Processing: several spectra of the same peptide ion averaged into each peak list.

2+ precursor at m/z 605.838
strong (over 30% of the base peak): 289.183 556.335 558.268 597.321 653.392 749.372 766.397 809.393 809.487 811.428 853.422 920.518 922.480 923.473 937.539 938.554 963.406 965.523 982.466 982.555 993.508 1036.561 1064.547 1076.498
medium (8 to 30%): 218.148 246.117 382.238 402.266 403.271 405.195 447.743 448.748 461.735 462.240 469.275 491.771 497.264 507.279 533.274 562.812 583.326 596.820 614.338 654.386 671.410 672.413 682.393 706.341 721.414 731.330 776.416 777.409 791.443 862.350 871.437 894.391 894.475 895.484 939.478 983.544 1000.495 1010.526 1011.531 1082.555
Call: SWQRPPGLAAK (99%)
Modifications: none
Chemical formula: C55H87N17O14
Intensity explained: 55%
Bonds covered: 8 of 10
Labelled peaks:
| m/z | ion |
|---|---|
| 993.508 | b(9) |
| 1064.547 | b(10) |
| 937.539 | y(9) |
| 923.473 | b(8)+i |
| 558.268 | b(4) |
| 922.480 | b(8) |
| 809.393 | b(7) |
| 653.392 | y(7) |
| 965.523 | a(9) |
| 809.487 | y(8) |
| 1036.561 | a(10) |
| 597.321 | parent-NH3^2 |
| 920.518 | y(9)-NH3 |
| 938.554 | y(9)+i |
| 556.335 | y(6) |
| 289.183 | y(3) |
| 405.195 | b(7)^2 |
| 246.117 | a(2) |
| 654.386 | y(7)+i |
| 894.475 | a(8) |
| 596.820 | parent-H2O^2 |
| 497.264 | b(9)^2 |
| 402.266 | y(4) |
| 469.275 | y(9)^2 |
| 507.279 | int(PPGLAA) |
| 218.148 | y(2) |
| 461.735 | b(8)^2 |

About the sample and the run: organism=Zea mays. Fragmentation was carried out by CID.